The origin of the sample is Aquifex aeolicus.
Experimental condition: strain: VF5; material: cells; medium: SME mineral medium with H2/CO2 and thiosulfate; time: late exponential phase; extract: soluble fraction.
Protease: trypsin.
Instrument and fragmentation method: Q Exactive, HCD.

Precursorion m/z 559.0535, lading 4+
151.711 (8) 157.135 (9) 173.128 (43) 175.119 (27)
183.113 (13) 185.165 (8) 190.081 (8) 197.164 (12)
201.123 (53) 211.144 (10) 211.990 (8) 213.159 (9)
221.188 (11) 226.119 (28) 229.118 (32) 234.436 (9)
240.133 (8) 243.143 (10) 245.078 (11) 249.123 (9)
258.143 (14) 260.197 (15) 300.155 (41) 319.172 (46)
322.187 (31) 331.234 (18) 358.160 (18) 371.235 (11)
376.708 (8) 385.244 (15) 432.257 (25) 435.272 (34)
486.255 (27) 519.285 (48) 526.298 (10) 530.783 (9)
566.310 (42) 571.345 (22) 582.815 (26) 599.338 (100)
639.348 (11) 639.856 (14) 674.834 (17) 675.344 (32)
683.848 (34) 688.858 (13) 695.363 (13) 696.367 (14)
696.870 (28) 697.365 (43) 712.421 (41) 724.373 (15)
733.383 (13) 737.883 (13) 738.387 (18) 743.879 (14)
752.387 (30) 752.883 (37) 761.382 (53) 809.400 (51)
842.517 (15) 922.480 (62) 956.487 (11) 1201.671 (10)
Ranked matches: {"KEEVLLEDINKLNEMIFR": 0.99}
Modifications: none
Chemical formula: C99H165N25O31S
Calculated mass: 2232.1824 Da
Backbone bonds with an ion: 14 of 17
Protein: Uncharacterized protein (aq_378, O66700)
Organism: Aquifex aeolicus
Measured neutral mass: 2232.185 Da
Stretches of unproven order: K1-E2, E3-V4, N10-K11
Fragment assignments: y1 +R (175.119); y2 +F (322.187); y3 +I (435.272); y4 +M (566.310); y5 +E (695.363); y6 +N (809.400); y7 +L (922.480); y9^2 +NK (582.815); y10^2 +I (639.348); y11^2 +D (696.870); y12^2 +E (761.382); b2 +KE (258.143); b4 +EV (486.255); b5 +L (599.338); b6 +L (712.421); b8 +ED (956.487); y12-H2O^2 (752.387); y12-NH3^2 (752.883); b2-H2O (240.133); a5 (571.345); internal VL-CO (185.165); internal EV-CO (201.123); internal VL (213.159); internal EV (229.118); internal NK (243.143); internal ED (245.078); internal EEV (358.160); y10^2 M+1 (639.856)